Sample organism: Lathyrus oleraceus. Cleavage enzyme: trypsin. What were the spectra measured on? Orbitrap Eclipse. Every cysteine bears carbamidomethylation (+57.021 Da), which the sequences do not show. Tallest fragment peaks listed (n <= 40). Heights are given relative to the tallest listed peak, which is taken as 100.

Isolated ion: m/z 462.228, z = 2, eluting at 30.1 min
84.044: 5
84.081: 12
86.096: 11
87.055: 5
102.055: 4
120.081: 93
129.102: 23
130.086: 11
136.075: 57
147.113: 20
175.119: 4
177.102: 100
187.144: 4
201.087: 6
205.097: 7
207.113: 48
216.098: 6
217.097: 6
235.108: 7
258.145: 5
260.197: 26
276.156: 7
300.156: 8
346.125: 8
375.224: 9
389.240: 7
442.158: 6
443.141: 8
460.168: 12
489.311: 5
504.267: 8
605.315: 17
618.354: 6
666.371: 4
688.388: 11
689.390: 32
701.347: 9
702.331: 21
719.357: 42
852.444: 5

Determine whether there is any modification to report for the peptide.
The answer is no.

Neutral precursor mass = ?
922.441 Da, where the mass equals 2 times (m/z − 1.00728).

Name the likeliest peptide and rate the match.
GFNTEDLK
ID confidence: confident

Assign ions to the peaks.
84.044 [Imm-E-H2O] | 84.081 [Imm-K-NH3] | 86.096 [Imm-L/I] | 87.055 [Imm-N] | 102.055 [Imm-E] | 120.081 [Imm-F] | 129.102 [y1-H2O] | 130.086 [y1-NH3] | 147.113 [y1] | 177.102 [a2] | 205.097 [b2] | 216.098 [int(NT)] | 260.197 [y2] | 346.125 [int(TED)] | 375.224 [y3] | 460.168 [int(NTED)] | 504.267 [y4] | 605.315 [y5] | 701.347 [y6-H2O] | 702.331 [y6-NH3] | 719.357 [y6]

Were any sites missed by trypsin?
No.

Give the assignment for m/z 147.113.
That peak, m/z 147.113, is y1: the last residue (K), charge 1+.